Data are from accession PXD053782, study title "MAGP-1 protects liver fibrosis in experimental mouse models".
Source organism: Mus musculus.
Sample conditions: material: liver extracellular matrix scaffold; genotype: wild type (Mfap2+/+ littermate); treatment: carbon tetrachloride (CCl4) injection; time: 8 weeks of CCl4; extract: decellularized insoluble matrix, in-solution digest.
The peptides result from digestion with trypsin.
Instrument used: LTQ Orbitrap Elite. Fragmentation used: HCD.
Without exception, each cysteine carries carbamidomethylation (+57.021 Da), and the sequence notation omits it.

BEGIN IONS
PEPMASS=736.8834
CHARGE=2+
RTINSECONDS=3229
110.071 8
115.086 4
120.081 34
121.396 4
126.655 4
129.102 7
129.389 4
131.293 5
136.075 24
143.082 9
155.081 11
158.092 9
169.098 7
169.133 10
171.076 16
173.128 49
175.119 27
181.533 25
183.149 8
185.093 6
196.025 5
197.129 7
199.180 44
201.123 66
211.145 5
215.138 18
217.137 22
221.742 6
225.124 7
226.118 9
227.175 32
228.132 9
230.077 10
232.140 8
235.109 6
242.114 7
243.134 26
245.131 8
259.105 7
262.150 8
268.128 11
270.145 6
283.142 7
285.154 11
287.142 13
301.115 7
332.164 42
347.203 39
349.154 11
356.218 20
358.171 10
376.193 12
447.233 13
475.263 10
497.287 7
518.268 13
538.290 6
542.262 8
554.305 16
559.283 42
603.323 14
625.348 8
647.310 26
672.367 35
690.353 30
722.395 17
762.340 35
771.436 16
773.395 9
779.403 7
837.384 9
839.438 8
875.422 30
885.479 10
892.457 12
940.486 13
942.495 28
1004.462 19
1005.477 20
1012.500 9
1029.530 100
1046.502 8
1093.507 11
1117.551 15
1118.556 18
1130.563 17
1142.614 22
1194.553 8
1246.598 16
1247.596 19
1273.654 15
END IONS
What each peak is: 175.119 y1; 232.140 y2; 447.233 y5; 518.268 y6; 647.310 y7; 762.340 y8; 875.422 y9; 1004.462 y10; 1117.551 y11; 559.283 y11 2+; 1246.598 y12; 227.175 b2; 356.218 b3; 158.092 y1-NH3; 199.180 a2; 1118.556 y11 isotope; 1247.596 y12 isotope
Suggested sequence: LLELELDEAGSAGR - almost certain, 99%
Chemical formula: C62H105N17O24 | Calculated monoisotopic mass: 1471.7518 Da | Error: +0.3 ppm | Matched intensity: 26% | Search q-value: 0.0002 | From protein: Docking protein 3 (Dok3, Q9QZK7) | Location: 402-415 | Organism: Mus musculus | Measured neutral mass: 1471.752 Da
Probable second peptide in the scan: SIMISGNVLPDATR, 2+, precursor 737.39. Ions: 201.123 b2; 332.164 b3; 347.203 y3; 672.367 y6; 771.436 y7; 885.479 y8; 942.495 y9; 1029.530 y10; 1142.614 y11; 1273.654 y12